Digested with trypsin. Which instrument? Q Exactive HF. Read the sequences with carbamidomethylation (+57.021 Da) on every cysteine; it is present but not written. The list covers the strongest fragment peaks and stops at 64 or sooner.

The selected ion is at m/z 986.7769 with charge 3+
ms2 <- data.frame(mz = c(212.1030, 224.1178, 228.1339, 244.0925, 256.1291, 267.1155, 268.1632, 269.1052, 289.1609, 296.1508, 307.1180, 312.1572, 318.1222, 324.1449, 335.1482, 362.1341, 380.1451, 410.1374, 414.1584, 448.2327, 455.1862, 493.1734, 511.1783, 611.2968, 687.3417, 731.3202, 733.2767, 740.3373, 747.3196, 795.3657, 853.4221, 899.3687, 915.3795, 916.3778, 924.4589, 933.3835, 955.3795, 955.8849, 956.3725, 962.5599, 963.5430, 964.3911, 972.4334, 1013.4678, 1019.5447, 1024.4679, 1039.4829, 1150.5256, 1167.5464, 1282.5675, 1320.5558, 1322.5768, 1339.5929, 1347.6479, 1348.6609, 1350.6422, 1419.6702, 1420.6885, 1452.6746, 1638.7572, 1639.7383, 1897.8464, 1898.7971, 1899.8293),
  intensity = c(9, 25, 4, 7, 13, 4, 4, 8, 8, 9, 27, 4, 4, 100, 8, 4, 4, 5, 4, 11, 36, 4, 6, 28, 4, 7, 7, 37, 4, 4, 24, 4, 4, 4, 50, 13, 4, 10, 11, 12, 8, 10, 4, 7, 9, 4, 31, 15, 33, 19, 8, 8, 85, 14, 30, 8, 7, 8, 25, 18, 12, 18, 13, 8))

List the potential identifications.
WHMYDTVKGSDWLGDQDAIEYLCR, 99%

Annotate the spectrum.
  244.09 int DQ
  269.11 int HM
  296.15 a2
  318.12 y2-NH3
  324.14 b2
  335.15 y2
  362.13 int YDT-H2O
  380.15 int YDT
  410.14 int MYD
  448.23 y3
  455.19 b3
  611.30 y4
  733.28 b5
  740.34 y5
  853.42 y6
  915.38 b7-H2O
  916.38 b7-H2O iso1
  924.46 y7
  933.38 b7
  1013.47 y17 2+
  1039.48 y8
  1150.53 y9-NH3
  1167.55 y9
  1282.57 y10
  1320.56 b11
  1322.58 y11-NH3
  1339.59 y11
  1452.67 y12
  1638.76 y13
  1897.85 y16

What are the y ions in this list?
y2, y3, y4, y5, y6, y7, y8, y9, y10, y11, y12, y13, y16 and y17.

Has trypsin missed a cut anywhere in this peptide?
The peptide has 1, after K8.

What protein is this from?
Succinate dehydrogenase flavoprotein subunit (SAMN04488557_3287, A0A1I7NSN5, Hyphomicrobium facile), residues 88 to 111; it is shared, with other genes numbering 1.